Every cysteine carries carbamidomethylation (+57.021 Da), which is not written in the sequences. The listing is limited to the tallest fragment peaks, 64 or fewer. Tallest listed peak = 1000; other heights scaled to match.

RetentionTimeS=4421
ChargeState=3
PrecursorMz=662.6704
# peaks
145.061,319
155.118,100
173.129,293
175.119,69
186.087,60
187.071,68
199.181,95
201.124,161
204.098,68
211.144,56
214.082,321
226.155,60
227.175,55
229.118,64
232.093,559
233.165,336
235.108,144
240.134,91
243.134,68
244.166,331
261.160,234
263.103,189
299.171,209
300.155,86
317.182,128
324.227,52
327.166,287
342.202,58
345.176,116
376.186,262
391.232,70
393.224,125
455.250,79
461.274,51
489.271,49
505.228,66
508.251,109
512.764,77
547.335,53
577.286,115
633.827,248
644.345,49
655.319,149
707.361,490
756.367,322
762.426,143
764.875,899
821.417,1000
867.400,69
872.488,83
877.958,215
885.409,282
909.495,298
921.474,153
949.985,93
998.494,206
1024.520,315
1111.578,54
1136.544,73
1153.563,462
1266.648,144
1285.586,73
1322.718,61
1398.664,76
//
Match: SGSLLDFIEDFTNRFPK [secure, 99%]
PTMs: none
Error: -0.0 ppm
Intensity explained: 77%
Bonds covered: 14 of 16
From protein: NADH-quinone oxidoreductase subunit D (nuoD, Q0KCS7)
Protein's organism: Cupriavidus necator
Precursor neutral mass: 1984.989 Da
Order taken from the database: T12-N13, P16-K17
Identified fragments: 145.061 b2, 173.129 int SL-CO, 199.181 int LL-CO, 201.124 int SL, 204.098 a3, 214.082 b3-H2O, 226.155 y2-H2O, 227.175 int LL, 229.118 int LD, 232.093 b3, 235.108 int DF-CO, 243.134 int IE, 244.166 y2, 263.103 int DF, 317.182 a4, 327.166 b4-H2O, 342.202 int LLD, 345.176 b4, 376.186 int LDF, 391.232 y3, 455.250 y7^2, 489.271 int LLDF, 505.228 int DFIE, 512.764 y8^2, 547.335 y4, 577.286 y9^2, 633.827 y10^2, 644.345 y5-NH3, 707.361 y11^2, 756.367 y12-NH3^2, 762.426 y6, 764.875 y12^2, 821.417 y13^2, 877.958 y14^2, 909.495 y7, 921.474 y15^2, 949.985 y16^2, 1024.520 y8, 1136.544 y9-NH3, 1153.563 y9, 1266.648 y10
Probable second peptide in the scan: LFVSGSAPLLLETFDAFR, 3+, precursor 661.69. Ions: 175.119 y1, 261.160 b2, 393.224 y3, 508.251 y4, 655.319 y5, 872.488 b9, 885.409 y7, 998.494 y8, 1111.578 y9

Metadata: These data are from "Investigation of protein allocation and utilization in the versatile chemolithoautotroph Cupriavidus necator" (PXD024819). Biological source: Cupriavidus necator H16. Sample details: strain: H16 (DSM 428); genome: GCA_000009285.2; material: whole cells; setting: chemostat steady state; medium: minimal medium, ammonium limitation (fructose carbon source); dilution rate: 0.20 per hour. Proteins were digested with trypsin. Which instrument and fragmentation? Q Exactive HF and HCD.